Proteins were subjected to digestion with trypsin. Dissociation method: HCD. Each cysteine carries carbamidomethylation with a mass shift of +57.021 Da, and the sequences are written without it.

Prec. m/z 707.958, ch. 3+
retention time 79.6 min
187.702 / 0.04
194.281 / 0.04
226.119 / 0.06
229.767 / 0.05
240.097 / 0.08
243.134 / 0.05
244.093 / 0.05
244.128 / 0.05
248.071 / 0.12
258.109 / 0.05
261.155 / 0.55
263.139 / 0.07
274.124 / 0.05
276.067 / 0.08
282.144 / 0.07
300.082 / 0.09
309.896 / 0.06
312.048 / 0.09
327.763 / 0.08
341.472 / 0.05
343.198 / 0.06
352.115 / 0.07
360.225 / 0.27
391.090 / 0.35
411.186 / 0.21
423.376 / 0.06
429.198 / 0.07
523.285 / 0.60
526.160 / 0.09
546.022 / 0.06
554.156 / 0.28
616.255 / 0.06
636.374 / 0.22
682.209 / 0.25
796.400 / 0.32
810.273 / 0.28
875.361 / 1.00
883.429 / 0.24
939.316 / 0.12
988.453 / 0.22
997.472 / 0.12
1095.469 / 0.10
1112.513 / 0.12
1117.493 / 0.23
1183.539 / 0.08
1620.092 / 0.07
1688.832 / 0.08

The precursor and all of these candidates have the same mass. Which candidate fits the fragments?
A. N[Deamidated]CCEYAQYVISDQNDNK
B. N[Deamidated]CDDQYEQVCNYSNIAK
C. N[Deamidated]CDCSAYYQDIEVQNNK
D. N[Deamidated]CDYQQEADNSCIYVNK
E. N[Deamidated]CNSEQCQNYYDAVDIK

Option: D; peptide: N[Deamidated]CDYQQEADNSCIYVNK. How many b and y ions does each candidate match? 2 for A, 2 for B, 3 for C, 15 for D and 1 for E.

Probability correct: 99%
Interpreted peaks:
y2 +NK: 261.155
y3 +V: 360.225
y4 +Y: 523.285
y5 +I: 636.374
y6 +C: 796.400
y7 +S: 883.429
y8 +N: 997.472
y9 +D: 1112.513
y10 +A: 1183.539
b2 +N[Deamidated]C: 276.067
b3 +D: 391.090
b4 +Y: 554.156
b5 +Q: 682.209
b6 +Q: 810.273
b7 +E: 939.316
y2-NH3: 244.128
y3-NH3: 343.198
y9-NH3: 1095.469
a2: 248.071
a4: 526.160
internal QE-H2O: 240.097
internal QE: 258.109
internal YV: 263.139
internal CI: 274.124